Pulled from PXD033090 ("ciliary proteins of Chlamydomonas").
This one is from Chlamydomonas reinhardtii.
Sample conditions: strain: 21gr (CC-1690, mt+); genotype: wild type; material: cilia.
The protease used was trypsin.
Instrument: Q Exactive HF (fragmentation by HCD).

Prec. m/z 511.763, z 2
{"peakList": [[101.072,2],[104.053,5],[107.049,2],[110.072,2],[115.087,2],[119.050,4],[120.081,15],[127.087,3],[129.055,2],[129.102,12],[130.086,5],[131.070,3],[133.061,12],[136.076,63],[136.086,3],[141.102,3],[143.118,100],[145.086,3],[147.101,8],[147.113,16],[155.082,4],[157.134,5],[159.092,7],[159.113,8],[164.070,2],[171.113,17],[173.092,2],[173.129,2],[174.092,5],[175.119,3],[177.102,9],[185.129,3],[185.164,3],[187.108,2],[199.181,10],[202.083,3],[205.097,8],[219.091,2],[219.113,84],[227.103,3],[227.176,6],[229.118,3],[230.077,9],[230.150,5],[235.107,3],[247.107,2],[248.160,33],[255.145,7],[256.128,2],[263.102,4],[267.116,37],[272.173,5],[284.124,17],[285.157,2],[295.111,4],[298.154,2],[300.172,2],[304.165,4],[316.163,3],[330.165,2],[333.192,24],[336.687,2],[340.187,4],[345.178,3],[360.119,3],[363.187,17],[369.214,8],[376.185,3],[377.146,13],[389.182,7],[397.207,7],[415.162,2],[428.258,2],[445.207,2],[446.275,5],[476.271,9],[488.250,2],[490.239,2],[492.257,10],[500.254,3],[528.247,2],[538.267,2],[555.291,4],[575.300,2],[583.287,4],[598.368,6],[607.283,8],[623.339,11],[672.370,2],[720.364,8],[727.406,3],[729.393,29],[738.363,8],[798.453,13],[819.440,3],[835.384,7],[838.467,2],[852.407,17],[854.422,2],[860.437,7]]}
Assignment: GLNDFLDTK, probability 99%
PTMs: none; Elemental formula: C45H71N11O16; Calculated mass: 1021.5080 Da; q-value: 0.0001; Order taken from the database: G1-L2
Ion assignments: 120.081 [F immonium], 129.102 [y1-H2O], 130.086 [y1-NH3], 143.118 [a2], 147.113 [y1], 171.113 [b2], 230.150 [y2-H2O], 248.160 [y2], 285.157 [b3], 330.165 [internal-LDT], 345.178 [y3-H2O], 363.187 [y3], 376.185 [internal-DFL], 377.146 [internal-NDF], 476.271 [y4], 623.339 [y5], 738.363 [y6], 835.384 [y7-NH3], 852.407 [y7]
Further peaks fit a co-eluting peptide: GFVLDGYPR (2+), giving 175.119 [y1], 205.097 [b2], 272.173 [y2], 304.165 [b3], 492.257 [y4], 607.283 [y5], 720.364 [y6], 819.440 [y7]